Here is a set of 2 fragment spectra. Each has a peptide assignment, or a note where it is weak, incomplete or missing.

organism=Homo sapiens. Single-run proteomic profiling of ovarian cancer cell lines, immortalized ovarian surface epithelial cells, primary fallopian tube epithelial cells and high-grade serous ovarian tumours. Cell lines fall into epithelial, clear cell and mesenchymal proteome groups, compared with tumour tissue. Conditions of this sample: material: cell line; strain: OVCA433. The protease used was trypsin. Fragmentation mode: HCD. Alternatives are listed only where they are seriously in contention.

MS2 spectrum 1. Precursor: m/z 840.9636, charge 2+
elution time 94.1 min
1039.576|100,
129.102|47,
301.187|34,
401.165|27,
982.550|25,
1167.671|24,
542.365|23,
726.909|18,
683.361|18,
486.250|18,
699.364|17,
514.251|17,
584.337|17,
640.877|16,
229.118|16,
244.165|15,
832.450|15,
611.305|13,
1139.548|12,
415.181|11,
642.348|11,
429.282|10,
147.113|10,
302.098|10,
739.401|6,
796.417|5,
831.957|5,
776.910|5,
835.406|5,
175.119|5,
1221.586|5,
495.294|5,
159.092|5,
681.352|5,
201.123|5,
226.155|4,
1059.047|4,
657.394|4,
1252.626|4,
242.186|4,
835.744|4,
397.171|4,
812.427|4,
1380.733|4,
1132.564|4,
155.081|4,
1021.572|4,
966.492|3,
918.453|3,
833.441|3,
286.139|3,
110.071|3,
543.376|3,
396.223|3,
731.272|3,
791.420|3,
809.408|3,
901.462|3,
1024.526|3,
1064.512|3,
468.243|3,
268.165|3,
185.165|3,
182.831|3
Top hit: VEGDLKGPEVDLKGPK (prob. 50%); or VEGDLKGPEVDIKGPK (prob. 50%)
Labelled peaks for the first candidate: [(129.102, "y1-H2O"), (147.113, "y1"), (155.081, "internal-GP"), (201.123, "a2"), (226.155, "y2-H2O"), (229.118, "b2"), (242.186, "internal-LK"), (244.165, "y2"), (286.139, "b3"), (301.187, "y3"), (302.098, "internal-EGD"), (401.165, "b4"), (415.181, "internal-EGDL"), (429.282, "y4"), (514.251, "b5"), (542.365, "y5"), (584.337, "y11^2"), (640.877, "y12^2"), (642.348, "b6"), (657.394, "y6"), (681.352, "b7-H2O"), (699.364, "b7"), (726.909, "y14^2"), (791.420, "y15^2"), (796.417, "b8"), (831.957, "precursor-H2O^2"), (832.450, "precursor-NH3^2"), (982.550, "y9"), (1021.572, "y10-H2O"), (1024.526, "b10"), (1039.576, "y10"), (1139.548, "b11"), (1167.671, "y11"), (1252.626, "b12"), (1380.733, "b13")]

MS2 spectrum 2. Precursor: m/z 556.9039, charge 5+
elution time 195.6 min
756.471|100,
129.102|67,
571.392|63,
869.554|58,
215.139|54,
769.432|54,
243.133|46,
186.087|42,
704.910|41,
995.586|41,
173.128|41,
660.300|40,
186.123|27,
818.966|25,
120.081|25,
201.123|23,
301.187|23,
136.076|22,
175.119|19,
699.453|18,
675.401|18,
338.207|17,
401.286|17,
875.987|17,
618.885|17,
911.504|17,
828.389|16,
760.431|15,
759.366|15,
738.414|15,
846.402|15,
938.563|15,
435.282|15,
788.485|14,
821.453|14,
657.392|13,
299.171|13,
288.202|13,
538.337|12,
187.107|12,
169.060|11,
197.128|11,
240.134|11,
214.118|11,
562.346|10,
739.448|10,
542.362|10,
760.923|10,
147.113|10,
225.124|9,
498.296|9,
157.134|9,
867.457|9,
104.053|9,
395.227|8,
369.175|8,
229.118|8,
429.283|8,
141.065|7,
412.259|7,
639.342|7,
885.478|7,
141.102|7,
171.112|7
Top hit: MKGEVDVSLANVEGDLKGPALDIKGPK (prob. 99%)
Formula: C121H206N32O40S; Error: +1.5 ppm; Residues whose order the peaks leave open: M1-D6, G14-D15, P19-L21, G25-P26
Labelled peaks: [(104.053, "M immonium"), (129.102, "y1-H2O"), (147.113, "y1"), (299.171, "internal-LAN"), (301.187, "y3"), (412.259, "y4-NH3"), (429.283, "y4"), (498.296, "y10^2"), (542.362, "y5"), (562.346, "y11^2"), (618.885, "y12^2"), (657.392, "y6"), (660.300, "b6"), (704.910, "y14^2"), (759.366, "b7"), (760.431, "y15-H2O^2"), (760.923, "y15-NH3^2"), (769.432, "y15^2"), (818.966, "y16^2"), (828.389, "b8-H2O"), (846.402, "b8"), (875.987, "y17^2"), (911.504, "y18^2"), (938.563, "y9"), (995.586, "y10")]